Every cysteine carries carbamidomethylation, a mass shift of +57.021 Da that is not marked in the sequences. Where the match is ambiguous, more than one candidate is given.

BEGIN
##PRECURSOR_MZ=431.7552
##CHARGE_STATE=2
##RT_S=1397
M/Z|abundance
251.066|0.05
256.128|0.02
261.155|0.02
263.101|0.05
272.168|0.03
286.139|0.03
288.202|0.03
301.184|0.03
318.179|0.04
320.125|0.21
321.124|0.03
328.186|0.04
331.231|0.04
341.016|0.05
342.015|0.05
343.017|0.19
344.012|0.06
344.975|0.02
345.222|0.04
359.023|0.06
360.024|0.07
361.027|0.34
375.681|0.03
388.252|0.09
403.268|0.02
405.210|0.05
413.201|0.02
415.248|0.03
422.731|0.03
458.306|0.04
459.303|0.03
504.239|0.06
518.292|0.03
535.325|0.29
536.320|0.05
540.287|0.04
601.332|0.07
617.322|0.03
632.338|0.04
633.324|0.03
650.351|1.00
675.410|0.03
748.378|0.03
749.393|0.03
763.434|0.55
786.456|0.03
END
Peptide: VIDFGLAK
Reliability: 0.55
Could also be: VIDFGIAK (0.20); VLDFGLAK (0.20)
The sequence fits with Ile and with Leu.
Precursor neutral mass: 861.496 Da
Labelled peaks, taking the likeliest candidate:
331.231  y3
388.252  y4
535.325  y5
650.351  y6
763.434  y7
328.186  b3
518.292  y5-17
632.338  y6-18
633.324  y6-17
263.101  DF internal
318.179  FGL internal
320.125  DFG internal

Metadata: This sample is of Myxococcus xanthus origin. Digestion protease: trypsin. Fragmentation was carried out by HCD, with Orbitrap Exploris 480 as the instrument.